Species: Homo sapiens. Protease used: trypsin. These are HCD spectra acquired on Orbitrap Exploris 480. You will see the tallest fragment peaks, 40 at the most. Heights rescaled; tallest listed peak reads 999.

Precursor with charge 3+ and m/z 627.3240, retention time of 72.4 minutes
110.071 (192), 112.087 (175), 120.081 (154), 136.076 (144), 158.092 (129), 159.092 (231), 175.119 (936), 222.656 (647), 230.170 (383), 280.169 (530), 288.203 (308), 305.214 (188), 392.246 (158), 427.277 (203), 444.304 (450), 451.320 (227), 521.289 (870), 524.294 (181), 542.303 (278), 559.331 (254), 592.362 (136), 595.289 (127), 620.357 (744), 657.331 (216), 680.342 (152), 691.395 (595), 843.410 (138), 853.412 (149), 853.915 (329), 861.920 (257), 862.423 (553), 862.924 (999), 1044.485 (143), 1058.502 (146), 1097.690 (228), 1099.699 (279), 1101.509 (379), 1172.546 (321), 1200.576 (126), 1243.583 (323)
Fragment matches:
mz,ion
175.119,y1+ +R
288.203,y2+ +L
444.304,y3+ +R
222.656,y3++
559.331,y4+ +D
280.169,y4++
595.289,y11++
680.342,y13++ +VA
392.246,b1+ +[+304.2071]-S
521.289,b2+ +E
620.357,b3+ +V
691.395,b4+ +A
158.092,y1-NH3+
427.277,y3-NH3+
542.303,y4-NH3+
657.331,y5-NH3+
843.410,y6-NH3+
1044.485,y9-NH3+
1101.509,y10-NH3+
1172.546,y11-NH3+
1243.583,y12-NH3+
592.362,a3+
112.087,imm R-NH3
159.092,imm W
305.214,intact tag
Call: [+304.2071]-SEVAAGGGSWDDRLR
P(correct): 99%
Modifications: a TMTpro tag on the N-terminus | Calculated mass: 1878.9509 Da | Bonds covered: 8 of 14 | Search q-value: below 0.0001 | Species: Homo sapiens | Measured neutral mass: 1878.950 Da | Residues whose order the peaks leave open: A5-D11